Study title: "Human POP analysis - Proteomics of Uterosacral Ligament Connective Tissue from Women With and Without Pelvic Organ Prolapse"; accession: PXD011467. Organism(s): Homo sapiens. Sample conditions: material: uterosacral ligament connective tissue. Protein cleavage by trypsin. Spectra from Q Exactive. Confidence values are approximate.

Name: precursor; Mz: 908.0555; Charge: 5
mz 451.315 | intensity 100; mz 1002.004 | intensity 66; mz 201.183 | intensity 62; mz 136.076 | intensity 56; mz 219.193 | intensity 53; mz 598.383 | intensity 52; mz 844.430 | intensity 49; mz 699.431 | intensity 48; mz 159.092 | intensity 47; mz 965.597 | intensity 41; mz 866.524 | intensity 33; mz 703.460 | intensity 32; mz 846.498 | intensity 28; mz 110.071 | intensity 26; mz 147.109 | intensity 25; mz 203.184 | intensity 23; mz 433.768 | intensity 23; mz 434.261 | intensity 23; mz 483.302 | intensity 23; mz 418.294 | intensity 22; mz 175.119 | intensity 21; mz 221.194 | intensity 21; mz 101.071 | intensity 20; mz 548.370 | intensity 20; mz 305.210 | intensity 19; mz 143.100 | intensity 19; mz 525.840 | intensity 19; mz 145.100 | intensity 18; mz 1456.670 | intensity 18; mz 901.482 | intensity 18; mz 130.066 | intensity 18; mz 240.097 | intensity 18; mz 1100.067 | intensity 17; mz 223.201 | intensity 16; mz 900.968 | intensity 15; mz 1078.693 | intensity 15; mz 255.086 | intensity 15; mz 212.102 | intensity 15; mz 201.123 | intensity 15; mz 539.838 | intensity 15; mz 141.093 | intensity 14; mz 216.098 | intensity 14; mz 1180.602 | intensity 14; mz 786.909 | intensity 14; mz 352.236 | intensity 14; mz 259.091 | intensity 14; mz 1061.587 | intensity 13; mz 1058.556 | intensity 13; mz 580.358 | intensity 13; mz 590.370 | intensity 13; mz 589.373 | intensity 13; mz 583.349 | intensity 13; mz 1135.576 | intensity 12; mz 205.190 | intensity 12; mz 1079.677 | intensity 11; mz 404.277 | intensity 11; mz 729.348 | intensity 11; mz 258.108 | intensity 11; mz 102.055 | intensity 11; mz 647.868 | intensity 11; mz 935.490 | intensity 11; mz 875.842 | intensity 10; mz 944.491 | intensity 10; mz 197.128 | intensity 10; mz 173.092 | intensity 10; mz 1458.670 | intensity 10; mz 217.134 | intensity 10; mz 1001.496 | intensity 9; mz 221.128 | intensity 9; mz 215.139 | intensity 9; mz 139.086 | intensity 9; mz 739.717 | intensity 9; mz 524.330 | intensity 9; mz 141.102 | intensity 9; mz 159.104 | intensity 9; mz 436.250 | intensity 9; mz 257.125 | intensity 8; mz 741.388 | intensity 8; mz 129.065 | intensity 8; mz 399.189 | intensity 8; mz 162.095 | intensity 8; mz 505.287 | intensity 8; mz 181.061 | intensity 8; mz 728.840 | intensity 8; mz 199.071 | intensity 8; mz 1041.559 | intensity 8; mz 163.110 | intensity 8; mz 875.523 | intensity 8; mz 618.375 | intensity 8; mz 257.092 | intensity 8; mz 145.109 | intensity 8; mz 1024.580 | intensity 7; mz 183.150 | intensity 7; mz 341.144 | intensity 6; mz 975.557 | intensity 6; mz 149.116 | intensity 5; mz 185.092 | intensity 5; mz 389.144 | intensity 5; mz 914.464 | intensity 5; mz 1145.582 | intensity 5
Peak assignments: immonium Q at 101.071 | immonium E at 102.055 | immonium Y at 136.076 | immonium W at 159.092 | intact tag at 305.210 | internal SDW at 389.144 | b1 at 434.261 | y1 at 451.315 | b2 at 505.287 | b4^2+ at 525.840 | b5^2+ at 583.349 | a3 at 590.370 | y2 at 598.383 | b3 at 618.375 | b6^2+ at 647.868 | y3 at 699.431 | b8^2+ at 786.909 | b9^2+ at 844.430 | y4 at 846.498 | b10^2+ at 900.968 | b11-H2O^2+ at 935.490 | b11^2+ at 944.491 | b12^2+ at 1002.004 | b13^2+ at 1058.556 | y6 at 1061.587 | b14-H2O^2+ at 1100.067 | b15-H2O^2+ at 1135.576
Putative peptide: (itraq8)-EALK(itraq8)DEYDDLSDLTAAQQETLSDWESQFTFK(itraq8)
Posterior probability: 99%
Alternative assignments: nothing close
PTMs: an iTRAQ 8-plex tag on the N-terminus, an iTRAQ 8-plex tag on K4 and an iTRAQ 8-plex tag on K31; Chemical formula: C180[13C]21H307N46[15N]3O69; Monoisotopic mass: 4535.2636 Da; Explained intensity: 40%